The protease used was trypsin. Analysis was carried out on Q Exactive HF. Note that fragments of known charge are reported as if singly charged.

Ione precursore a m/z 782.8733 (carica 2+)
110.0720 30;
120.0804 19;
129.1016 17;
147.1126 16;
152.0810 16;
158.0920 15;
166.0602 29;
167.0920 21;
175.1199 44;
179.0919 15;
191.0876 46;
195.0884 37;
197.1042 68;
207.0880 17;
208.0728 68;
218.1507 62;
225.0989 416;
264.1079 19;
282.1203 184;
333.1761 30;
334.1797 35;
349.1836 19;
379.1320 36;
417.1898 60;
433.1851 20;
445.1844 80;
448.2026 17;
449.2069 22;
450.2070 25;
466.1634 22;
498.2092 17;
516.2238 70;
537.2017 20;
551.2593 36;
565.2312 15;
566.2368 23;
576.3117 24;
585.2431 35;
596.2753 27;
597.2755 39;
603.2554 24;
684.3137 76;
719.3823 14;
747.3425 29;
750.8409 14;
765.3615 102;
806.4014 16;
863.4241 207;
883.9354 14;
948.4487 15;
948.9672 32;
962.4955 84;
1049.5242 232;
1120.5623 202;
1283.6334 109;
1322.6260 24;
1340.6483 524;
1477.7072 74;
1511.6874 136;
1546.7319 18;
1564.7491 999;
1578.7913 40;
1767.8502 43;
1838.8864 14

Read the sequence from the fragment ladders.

Neutral mass 1563.732 Da (precursor m/z 782.8733, 2+).

From the C-terminus, the y series, with water plus one proton (19.018) as its origin:
y1 175.1199: +156.1021 = R
y3 349.1836: +174.0637 = a gap consistent with S + S
y5 576.3117: +227.1281 = a gap (could be A + R, or L/I + N, or Q + V, in either order)
y7 806.4014: +230.0897 = a gap (could be E + T, or M + V, in either order)
y8 863.4241: +57.0227 = G
y9 962.4955: +99.0714 = V
y10 1049.5242: +87.0287 = S
y11 1120.5623: +71.0381 = A
y12 1283.6334: +163.0711 = Y
y13 1340.6483: +57.0149 = G
y14 1477.7072: +137.0589 = H
Difference between MH+ and the last y ion: 87.03 = S

From a start of one proton (1.007), the b ions read from the N-terminal end:
b2 225.0989: +224.0916 = a gap (could be H + S, in either order)
b3 282.1203: +57.0214 = G
b4 445.1844: +163.0641 = Y
b5 516.2238: +71.0394 = A
b6 603.2554: +87.0316 = S

From these steps alone: SHGYASVG<gap 230.0897><gap 227.1281><gap 174.0637>R.

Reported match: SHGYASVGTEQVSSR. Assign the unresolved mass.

Gap 230.0897 -> TE (230.090)
Gap 227.1281 -> QV (227.127)
Gap 174.0637 -> SS (174.064)
Peptide mass: 1563.728 Da (calculated).

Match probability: 99%
Annotation: 175.1199 [y_1], 349.1836 [y_3], 576.3117 [y_5], 806.4014 [y_7], 863.4241 [y_8], 962.4955 [y_9], 1049.5242 [y_10], 1120.5623 [y_11], 1283.6334 [y_12], 1340.6483 [y_13], 1477.7072 [y_14], 225.0989 [b_2], 282.1203 [b_3], 445.1844 [b_4], 516.2238 [b_5], 603.2554 [b_6], 158.0920 [y_1-NH3], 1322.6260 [y_13-H2O], 207.0880 [b_2-H2O], 264.1079 [b_3-H2O], 498.2092 [b_5-H2O], 585.2431 [b_6-H2O], 684.3137 [b_7-H2O], 197.1042 [a_2], 417.1898 [a_4], 1564.7491 [precursor], 167.0920 [internal HG-CO], 195.0884 [internal HG], 110.0720 [immonium H]